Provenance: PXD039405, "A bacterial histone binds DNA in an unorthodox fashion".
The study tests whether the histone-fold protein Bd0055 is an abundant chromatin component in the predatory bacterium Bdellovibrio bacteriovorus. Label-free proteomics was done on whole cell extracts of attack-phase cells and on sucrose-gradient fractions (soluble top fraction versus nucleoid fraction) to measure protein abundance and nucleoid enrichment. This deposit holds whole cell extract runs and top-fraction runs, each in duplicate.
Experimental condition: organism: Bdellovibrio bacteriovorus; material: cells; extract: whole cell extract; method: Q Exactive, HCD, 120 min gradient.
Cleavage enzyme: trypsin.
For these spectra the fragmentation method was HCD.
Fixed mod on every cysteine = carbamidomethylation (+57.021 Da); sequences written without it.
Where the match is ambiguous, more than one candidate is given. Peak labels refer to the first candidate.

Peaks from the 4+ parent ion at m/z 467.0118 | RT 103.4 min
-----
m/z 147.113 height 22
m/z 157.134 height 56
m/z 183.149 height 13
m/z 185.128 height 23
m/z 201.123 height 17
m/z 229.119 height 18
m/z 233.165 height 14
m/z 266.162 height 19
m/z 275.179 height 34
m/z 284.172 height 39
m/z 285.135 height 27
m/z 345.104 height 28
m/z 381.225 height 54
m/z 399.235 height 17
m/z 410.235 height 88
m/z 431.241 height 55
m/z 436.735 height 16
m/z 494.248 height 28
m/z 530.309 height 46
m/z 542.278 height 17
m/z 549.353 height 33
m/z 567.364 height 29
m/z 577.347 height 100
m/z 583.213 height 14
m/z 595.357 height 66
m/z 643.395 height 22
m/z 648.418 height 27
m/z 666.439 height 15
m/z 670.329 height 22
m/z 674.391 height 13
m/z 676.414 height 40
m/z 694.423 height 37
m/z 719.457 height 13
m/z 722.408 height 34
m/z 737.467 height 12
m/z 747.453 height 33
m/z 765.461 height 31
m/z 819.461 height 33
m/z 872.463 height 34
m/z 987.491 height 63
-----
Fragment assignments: 147.113 -> y1, 157.134 -> internal AL-CO, 185.128 -> internal AL, 201.123 -> internal LD-CO, 229.119 -> internal LD, 266.162 -> y2-H2O, 284.172 -> y2, 285.135 -> internal FH, 345.104 -> internal DGGD, 381.225 -> b3-H2O, 399.235 -> b3, 431.241 -> y3, 436.735 -> y8^2, 494.248 -> y9^2, 530.309 -> y4, 542.278 -> y10-NH3^2, 567.364 -> a5, 577.347 -> b5-H2O, 595.357 -> b5, 643.395 -> y5, 676.414 -> b6-H2O, 694.423 -> b6, 737.467 -> a7, 747.453 -> b7-H2O, 765.461 -> b7, 872.463 -> y8, 987.491 -> y9
Peptide matches: {"EIRPVVALDGGDIVFHK": 0.99}
Monoisotopic mass: 1864.0207 Da
Mass error: -1.4 ppm
Bond coverage: 11 of 16